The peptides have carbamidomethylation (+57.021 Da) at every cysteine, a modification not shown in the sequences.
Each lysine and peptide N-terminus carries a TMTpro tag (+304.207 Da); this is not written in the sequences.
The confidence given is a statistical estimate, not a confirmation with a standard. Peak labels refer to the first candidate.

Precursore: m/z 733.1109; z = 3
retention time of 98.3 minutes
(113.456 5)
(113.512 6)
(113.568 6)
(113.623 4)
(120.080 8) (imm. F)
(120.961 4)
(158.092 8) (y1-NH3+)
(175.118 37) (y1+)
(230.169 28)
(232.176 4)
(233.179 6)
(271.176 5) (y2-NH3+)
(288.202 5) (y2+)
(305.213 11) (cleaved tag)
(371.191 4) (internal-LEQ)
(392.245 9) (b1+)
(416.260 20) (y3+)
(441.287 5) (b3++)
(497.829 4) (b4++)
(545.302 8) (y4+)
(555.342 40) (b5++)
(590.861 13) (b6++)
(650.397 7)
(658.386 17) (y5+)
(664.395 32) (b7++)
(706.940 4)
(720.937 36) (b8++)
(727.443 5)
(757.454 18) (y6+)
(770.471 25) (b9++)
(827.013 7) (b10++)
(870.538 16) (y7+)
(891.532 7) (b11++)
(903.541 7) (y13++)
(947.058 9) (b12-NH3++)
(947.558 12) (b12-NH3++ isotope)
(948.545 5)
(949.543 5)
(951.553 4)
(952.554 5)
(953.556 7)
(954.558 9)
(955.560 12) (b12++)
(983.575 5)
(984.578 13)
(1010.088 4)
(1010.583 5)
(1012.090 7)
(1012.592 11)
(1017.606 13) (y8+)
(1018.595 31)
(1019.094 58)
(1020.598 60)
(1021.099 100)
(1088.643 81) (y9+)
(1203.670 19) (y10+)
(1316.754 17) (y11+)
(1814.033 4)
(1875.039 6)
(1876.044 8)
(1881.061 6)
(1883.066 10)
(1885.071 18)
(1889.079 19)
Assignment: SGKLDAFLVLEQLR
ID confidence: almost certain, 99%
Other contenders: none
Modifications: only the fixed ones
Bond coverage: 12 of 13
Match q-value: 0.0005
Species: Homo sapiens
Precursor neutral mass: 2196.311 Da
Stretches of unproven order: G2-K3

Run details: Sample organism: Homo sapiens. The proteins underwent trypsin digestion. MS2 spectra: HCD, acquired on Orbitrap Exploris 480.